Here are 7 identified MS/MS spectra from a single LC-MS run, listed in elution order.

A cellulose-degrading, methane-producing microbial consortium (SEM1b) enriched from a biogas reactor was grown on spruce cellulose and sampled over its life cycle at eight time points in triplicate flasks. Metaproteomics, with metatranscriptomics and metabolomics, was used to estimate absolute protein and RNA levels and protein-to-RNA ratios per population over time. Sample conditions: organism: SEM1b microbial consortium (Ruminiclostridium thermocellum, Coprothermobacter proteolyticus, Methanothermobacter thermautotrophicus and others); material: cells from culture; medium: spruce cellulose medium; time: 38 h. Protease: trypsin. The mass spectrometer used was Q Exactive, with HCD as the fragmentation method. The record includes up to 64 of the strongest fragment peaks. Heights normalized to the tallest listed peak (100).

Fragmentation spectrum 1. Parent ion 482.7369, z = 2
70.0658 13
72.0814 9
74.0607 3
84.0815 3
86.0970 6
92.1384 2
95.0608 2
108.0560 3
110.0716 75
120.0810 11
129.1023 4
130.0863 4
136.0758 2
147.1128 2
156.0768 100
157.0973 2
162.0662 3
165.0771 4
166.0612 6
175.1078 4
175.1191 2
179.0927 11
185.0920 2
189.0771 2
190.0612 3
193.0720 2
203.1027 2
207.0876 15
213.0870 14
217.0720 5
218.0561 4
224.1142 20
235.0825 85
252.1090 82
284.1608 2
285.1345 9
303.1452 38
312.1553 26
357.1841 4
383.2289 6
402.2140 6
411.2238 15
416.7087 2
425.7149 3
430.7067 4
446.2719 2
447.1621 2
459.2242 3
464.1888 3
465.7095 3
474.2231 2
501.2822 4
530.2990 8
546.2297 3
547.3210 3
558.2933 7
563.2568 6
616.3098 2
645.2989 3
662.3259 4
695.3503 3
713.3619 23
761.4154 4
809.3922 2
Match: NHPDVVFH
How sure: secure
Explained intensity: 81%
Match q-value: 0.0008
Annotation:
70.0658 13 P immonium
72.0814 9 V immonium
74.0607 3 ?
84.0815 3 ?
86.0970 6 ?
92.1384 2 ?
95.0608 2 ?
108.0560 3 ?
110.0716 75 H immonium
120.0810 11 F immonium
129.1023 4 ?
130.0863 4 ?
136.0758 2 ?
147.1128 2 ?
156.0768 100 y1
157.0973 2 ?
162.0662 3 ?
165.0771 4 ?
166.0612 6 ?
175.1078 4 ?
175.1191 2 ?
179.0927 11 ?
185.0920 2 int. PD-CO
189.0771 2 ?
190.0612 3 ?
193.0720 2 ?
203.1027 2 ?
207.0876 15 ?
213.0870 14 int. PD
217.0720 5 ?
218.0561 4 ?
224.1142 20 a2
235.0825 85 b2-NH3
252.1090 82 b2
284.1608 2 ?
285.1345 9 y2-H2O
303.1452 38 y2
312.1553 26 int. PDV
357.1841 4 y6^2
383.2289 6 ?
402.2140 6 y3
411.2238 15 int. PDVV
416.7087 2 y7-H2O^2
425.7149 3 y7^2
430.7067 4 ?
446.2719 2 ?
447.1621 2 b4-NH3
459.2242 3 ?
464.1888 3 b4
465.7095 3 ?
474.2231 2 precursor-NH3^2
501.2822 4 y4
530.2990 8 ?
546.2297 3 b5-NH3
547.3210 3 ?
558.2933 7 int. PDVVF
563.2568 6 b5
616.3098 2 y5
645.2989 3 b6-NH3
662.3259 4 b6
695.3503 3 y6-H2O
713.3619 23 y6
761.4154 4 ?
809.3922 2 b7

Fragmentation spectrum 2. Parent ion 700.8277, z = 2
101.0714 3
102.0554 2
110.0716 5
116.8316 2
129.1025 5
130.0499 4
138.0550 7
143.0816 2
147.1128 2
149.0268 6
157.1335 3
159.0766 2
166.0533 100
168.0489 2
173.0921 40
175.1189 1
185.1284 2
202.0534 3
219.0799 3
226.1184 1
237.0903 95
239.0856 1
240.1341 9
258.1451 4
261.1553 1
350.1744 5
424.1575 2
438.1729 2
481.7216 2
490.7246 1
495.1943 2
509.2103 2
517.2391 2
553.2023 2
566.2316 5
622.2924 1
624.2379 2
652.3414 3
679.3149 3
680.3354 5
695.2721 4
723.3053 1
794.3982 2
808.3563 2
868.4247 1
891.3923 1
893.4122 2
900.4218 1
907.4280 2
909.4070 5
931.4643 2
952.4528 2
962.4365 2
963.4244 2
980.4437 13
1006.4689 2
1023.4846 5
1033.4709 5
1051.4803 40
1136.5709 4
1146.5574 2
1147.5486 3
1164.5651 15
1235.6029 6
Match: GTVVEGHNDAAIAM(+15.99)
How sure: secure
Explained intensity: 84%
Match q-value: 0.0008
Annotation:
101.0714 3 ?
102.0554 2 E immonium
110.0716 5 H immonium
116.8316 2 ?
129.1025 5 ?
130.0499 4 ?
138.0550 7 ?
143.0816 2 int. AA
147.1128 2 ?
149.0268 6 ?
157.1335 3 int. AI-CO
159.0766 2 b2
166.0533 100 y1
168.0489 2 ?
173.0921 40 y2-CH4SO
175.1189 1 ?
185.1284 2 int. AI
202.0534 3 ?
219.0799 3 y2-H2O
226.1184 1 ?
237.0903 95 y2
239.0856 1 ?
240.1341 9 b3-H2O
258.1451 4 b3
261.1553 1 ?
350.1744 5 y3
424.1575 2 int. GHND
438.1729 2 int. EGHN
481.7216 2 b10-H2O^2
490.7246 1 b10^2
495.1943 2 ?
509.2103 2 ?
517.2391 2 b11-H2O^2
553.2023 2 ?
566.2316 5 ?
622.2924 1 ?
624.2379 2 ?
652.3414 3 a7
679.3149 3 ?
680.3354 5 b7
695.2721 4 ?
723.3053 1 ?
794.3982 2 ?
808.3563 2 ?
868.4247 1 ?
891.3923 1 b9-H2O
893.4122 2 ?
900.4218 1 ?
907.4280 2 ?
909.4070 5 b9
931.4643 2 ?
952.4528 2 a10
962.4365 2 b10-H2O
963.4244 2 b10-NH3
980.4437 13 b10
1006.4689 2 ?
1023.4846 5 a11
1033.4709 5 b11-H2O
1051.4803 40 b11
1136.5709 4 a12
1146.5574 2 b12-H2O
1147.5486 3 b12-NH3
1164.5651 15 b12
1235.6029 6 b13

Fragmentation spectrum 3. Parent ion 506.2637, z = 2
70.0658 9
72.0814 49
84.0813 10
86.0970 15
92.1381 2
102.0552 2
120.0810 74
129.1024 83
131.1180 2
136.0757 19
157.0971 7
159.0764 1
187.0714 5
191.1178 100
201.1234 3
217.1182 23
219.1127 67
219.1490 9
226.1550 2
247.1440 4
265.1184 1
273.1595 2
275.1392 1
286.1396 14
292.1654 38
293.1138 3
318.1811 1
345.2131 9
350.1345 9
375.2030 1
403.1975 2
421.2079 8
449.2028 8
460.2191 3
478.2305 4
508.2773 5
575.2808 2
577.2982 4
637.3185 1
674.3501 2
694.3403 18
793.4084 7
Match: AFVGEYKPT
How sure: secure
Explained intensity: 94%
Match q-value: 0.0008
Annotation:
70.0658 9 P immonium
72.0814 49 V immonium
84.0813 10 K-NH3 immonium
86.0970 15 ?
92.1381 2 ?
102.0552 2 y1-H2O
120.0810 74 F immonium
129.1024 83 int. VG-CO
131.1180 2 ?
136.0757 19 Y immonium
157.0971 7 int. VG
159.0764 1 int. GE-CO
187.0714 5 int. GE
191.1178 100 a2
201.1234 3 ?
217.1182 23 y2
219.1127 67 b2
219.1490 9 int. FV-CO
226.1550 2 int. KP
247.1440 4 int. FV
265.1184 1 int. EY-CO
273.1595 2 ?
275.1392 1 ?
286.1396 14 int. VGE
292.1654 38 int. YK
293.1138 3 int. EY
318.1811 1 b3
345.2131 9 y3
350.1345 9 int. GEY
375.2030 1 b4
403.1975 2 int. EYK-H2O
421.2079 8 int. EYK
449.2028 8 int. VGEY
460.2191 3 ?
478.2305 4 int. GEYK
508.2773 5 y4
575.2808 2 ?
577.2982 4 ?
637.3185 1 y5
674.3501 2 ?
694.3403 18 y6
793.4084 7 y7

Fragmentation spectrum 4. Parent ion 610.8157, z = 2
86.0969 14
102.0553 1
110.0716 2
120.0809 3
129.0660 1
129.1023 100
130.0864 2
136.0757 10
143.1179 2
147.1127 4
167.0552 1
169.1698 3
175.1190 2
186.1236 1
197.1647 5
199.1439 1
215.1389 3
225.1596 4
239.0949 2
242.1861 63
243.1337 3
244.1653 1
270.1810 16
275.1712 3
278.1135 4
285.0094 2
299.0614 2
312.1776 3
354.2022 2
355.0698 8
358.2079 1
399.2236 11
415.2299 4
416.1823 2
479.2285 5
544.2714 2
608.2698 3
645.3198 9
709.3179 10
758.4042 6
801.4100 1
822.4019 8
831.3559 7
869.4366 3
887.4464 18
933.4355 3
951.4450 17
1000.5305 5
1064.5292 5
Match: (+57.02)-VLEITEGM(+15.99)GAK
How sure: probable
Explained intensity: 82%
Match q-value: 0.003
Annotation:
86.0969 14 L/I immonium
102.0553 1 E immonium
110.0716 2 ?
120.0809 3 ?
129.0660 1 int. GA
129.1023 100 a1
130.0864 2 y1-NH3
136.0757 10 ?
143.1179 2 ?
147.1127 4 y1
167.0552 1 ?
169.1698 3 ?
175.1190 2 ?
186.1236 1 ?
197.1647 5 ?
199.1439 1 ?
215.1389 3 int. IT
225.1596 4 ?
239.0949 2 ?
242.1861 63 a2
243.1337 3 int. LE
244.1653 1 ?
270.1810 16 b2
275.1712 3 y3
278.1135 4 ?
285.0094 2 ?
299.0614 2 ?
312.1776 3 ?
354.2022 2 ?
355.0698 8 ?
358.2079 1 y4-CH4SO
399.2236 11 b3
415.2299 4 y5-CH4SO
416.1823 2 ?
479.2285 5 y5
544.2714 2 y6-CH4SO
608.2698 3 y6
645.3198 9 y7-CH4SO
709.3179 10 y7
758.4042 6 y8-CH4SO
801.4100 1 ?
822.4019 8 y8
831.3559 7 ?
869.4366 3 ?
887.4464 18 y9-CH4SO
933.4355 3 y9-H2O
951.4450 17 y9
1000.5305 5 y10-CH4SO
1064.5292 5 y10

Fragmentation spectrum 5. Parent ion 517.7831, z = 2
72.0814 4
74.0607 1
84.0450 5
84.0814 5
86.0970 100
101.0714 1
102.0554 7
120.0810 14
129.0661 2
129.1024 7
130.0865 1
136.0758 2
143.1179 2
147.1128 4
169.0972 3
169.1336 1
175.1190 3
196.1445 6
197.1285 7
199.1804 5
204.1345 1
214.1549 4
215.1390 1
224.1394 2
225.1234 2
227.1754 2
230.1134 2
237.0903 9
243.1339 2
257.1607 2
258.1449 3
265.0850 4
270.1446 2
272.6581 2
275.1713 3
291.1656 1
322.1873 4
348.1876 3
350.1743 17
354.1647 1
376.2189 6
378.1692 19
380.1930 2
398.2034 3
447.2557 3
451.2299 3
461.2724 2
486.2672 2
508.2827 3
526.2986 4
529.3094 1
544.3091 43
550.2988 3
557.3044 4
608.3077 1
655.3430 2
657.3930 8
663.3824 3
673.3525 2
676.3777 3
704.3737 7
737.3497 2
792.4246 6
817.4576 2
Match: C(+47.98)IIIPATQK
How sure: probable
Explained intensity: 70%
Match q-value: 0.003
Annotation:
72.0814 4 ?
74.0607 1 T immonium
84.0450 5 Q-NH3 immonium
84.0814 5 K-NH3 immonium
86.0970 100 L/I immonium
101.0714 1 Q immonium
102.0554 7 ?
120.0810 14 ?
129.0661 2 ?
129.1024 7 y1-H2O
130.0865 1 y1-NH3
136.0758 2 ?
143.1179 2 ?
147.1128 4 y1
169.0972 3 int. PA
169.1336 1 ?
175.1190 3 ?
196.1445 6 ?
197.1285 7 ?
199.1804 5 int. II-CO
204.1345 1 ?
214.1549 4 ?
215.1390 1 ?
224.1394 2 ?
225.1234 2 ?
227.1754 2 int. II
230.1134 2 int. TQ
237.0903 9 a2
243.1339 2 ?
257.1607 2 y2-H2O
258.1449 3 y2-NH3
265.0850 4 b2
270.1446 2 int. PAT
272.6581 2 y5^2
275.1713 3 y2
291.1656 1 ?
322.1873 4 ?
348.1876 3 ?
350.1743 17 a3
354.1647 1 ?
376.2189 6 y3
378.1692 19 b3
380.1930 2 ?
398.2034 3 int. PATQ
447.2557 3 y4
451.2299 3 ?
461.2724 2 ?
486.2672 2 ?
508.2827 3 ?
526.2986 4 y5-H2O
529.3094 1 ?
544.3091 43 y5
550.2988 3 ?
557.3044 4 ?
608.3077 1 ?
655.3430 2 ?
657.3930 8 y6
663.3824 3 ?
673.3525 2 ?
676.3777 3 ?
704.3737 7 ?
737.3497 2 ?
792.4246 6 ?
817.4576 2 ?

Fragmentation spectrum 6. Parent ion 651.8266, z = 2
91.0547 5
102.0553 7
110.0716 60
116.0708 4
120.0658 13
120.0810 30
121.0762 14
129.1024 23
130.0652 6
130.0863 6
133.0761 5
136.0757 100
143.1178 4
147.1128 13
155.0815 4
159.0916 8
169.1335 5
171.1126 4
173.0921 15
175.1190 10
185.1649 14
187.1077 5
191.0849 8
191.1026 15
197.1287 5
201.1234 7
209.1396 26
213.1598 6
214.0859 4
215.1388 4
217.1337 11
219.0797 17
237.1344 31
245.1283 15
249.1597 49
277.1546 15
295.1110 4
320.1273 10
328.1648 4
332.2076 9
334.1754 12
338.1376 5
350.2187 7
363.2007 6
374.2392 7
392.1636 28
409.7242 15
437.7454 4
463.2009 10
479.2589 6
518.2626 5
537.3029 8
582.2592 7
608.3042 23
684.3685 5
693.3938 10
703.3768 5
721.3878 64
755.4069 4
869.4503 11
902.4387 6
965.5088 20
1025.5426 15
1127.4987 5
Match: HVLEELPFM(+15.99)AT
How sure: secure
Explained intensity: 56%
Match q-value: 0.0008
Annotation:
91.0547 5 ?
102.0553 7 y1-H2O
110.0716 60 H immonium
116.0708 4 ?
120.0658 13 y1
120.0810 30 F immonium
121.0762 14 ?
129.1024 23 ?
130.0652 6 ?
130.0863 6 ?
133.0761 5 ?
136.0757 100 ?
143.1178 4 ?
147.1128 13 ?
155.0815 4 ?
159.0916 8 ?
169.1335 5 ?
171.1126 4 ?
173.0921 15 y2-H2O
175.1190 10 ?
185.1649 14 int. VL-CO
187.1077 5 ?
191.0849 8 int. M(+15.99)A-CO
191.1026 15 y2
197.1287 5 ?
201.1234 7 ?
209.1396 26 a2
213.1598 6 int. VL
214.0859 4 ?
215.1388 4 ?
217.1337 11 int. PF-CO
219.0797 17 int. M(+15.99)A
237.1344 31 b2
245.1283 15 int. PF
249.1597 49 ?
277.1546 15 ?
295.1110 4 int. FM(+15.99)
320.1273 10 y3-H2O
328.1648 4 ?
332.2076 9 b3-H2O
334.1754 12 ?
338.1376 5 y3
350.2187 7 b3
363.2007 6 ?
374.2392 7 ?
392.1636 28 int. PFM(+15.99)
409.7242 15 b7^2
437.7454 4 ?
463.2009 10 int. PFM(+15.99)A
479.2589 6 b4
518.2626 5 y5-CH4SO
537.3029 8 ?
582.2592 7 y5
608.3042 23 b5
684.3685 5 ?
693.3938 10 a6
703.3768 5 b6-H2O
721.3878 64 b6
755.4069 4 ?
869.4503 11 ?
902.4387 6 ?
965.5088 20 b8
1025.5426 15 ?
1127.4987 5 ?

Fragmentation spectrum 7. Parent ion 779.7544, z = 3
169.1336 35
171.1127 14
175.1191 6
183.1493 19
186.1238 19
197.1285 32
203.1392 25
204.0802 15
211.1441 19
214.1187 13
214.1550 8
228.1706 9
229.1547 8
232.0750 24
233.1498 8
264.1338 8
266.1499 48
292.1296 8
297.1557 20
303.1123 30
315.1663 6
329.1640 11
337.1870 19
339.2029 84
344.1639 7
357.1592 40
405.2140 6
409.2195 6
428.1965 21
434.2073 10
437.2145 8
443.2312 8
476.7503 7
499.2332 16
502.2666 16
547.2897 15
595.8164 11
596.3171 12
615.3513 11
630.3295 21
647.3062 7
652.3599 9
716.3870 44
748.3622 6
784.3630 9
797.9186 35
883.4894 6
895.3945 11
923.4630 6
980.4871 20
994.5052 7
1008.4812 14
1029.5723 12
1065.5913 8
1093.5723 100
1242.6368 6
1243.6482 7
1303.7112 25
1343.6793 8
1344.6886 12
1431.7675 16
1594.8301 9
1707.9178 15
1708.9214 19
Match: VAIM(+15.99)TDHPVIPIQYLPVC(+57.02)AAL
How sure: secure
Explained intensity: 59%
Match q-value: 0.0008
Annotation:
169.1336 35 ?
171.1127 14 b2
175.1191 6 ?
183.1493 19 ?
186.1238 19 ?
197.1285 32 ?
203.1392 25 y2
204.0802 15 ?
211.1441 19 ?
214.1187 13 ?
214.1550 8 ?
228.1706 9 ?
229.1547 8 ?
232.0750 24 ?
233.1498 8 ?
264.1338 8 ?
266.1499 48 ?
292.1296 8 ?
297.1557 20 ?
303.1123 30 int. C(+57.02)AA
315.1663 6 ?
329.1640 11 ?
337.1870 19 ?
339.2029 84 int. PIQ
344.1639 7 ?
357.1592 40 int. PVC(+57.02)
405.2140 6 int. IQY
409.2195 6 ?
428.1965 21 int. PVC(+57.02)A
434.2073 10 y4
437.2145 8 ?
443.2312 8 ?
476.7503 7 ?
499.2332 16 int. PVC(+57.02)AA
502.2666 16 int. PIQY
547.2897 15 b10^2
595.8164 11 b11^2
596.3171 12 b11^2 iso1
615.3513 11 int. PIQYL
630.3295 21 y6
647.3062 7 b6
652.3599 9 b12^2
716.3870 44 b13^2
748.3622 6 ?
784.3630 9 b7
797.9186 35 b14^2
883.4894 6 ?
895.3945 11 ?
923.4630 6 ?
980.4871 20 b9
994.5052 7 ?
1008.4812 14 ?
1029.5723 12 b10-CH4SO
1065.5913 8 ?
1093.5723 100 b10
1242.6368 6 ?
1243.6482 7 ?
1303.7112 25 b12
1343.6793 8 ?
1344.6886 12 ?
1431.7675 16 b13
1594.8301 9 b14
1707.9178 15 b15
1708.9214 19 b15 iso1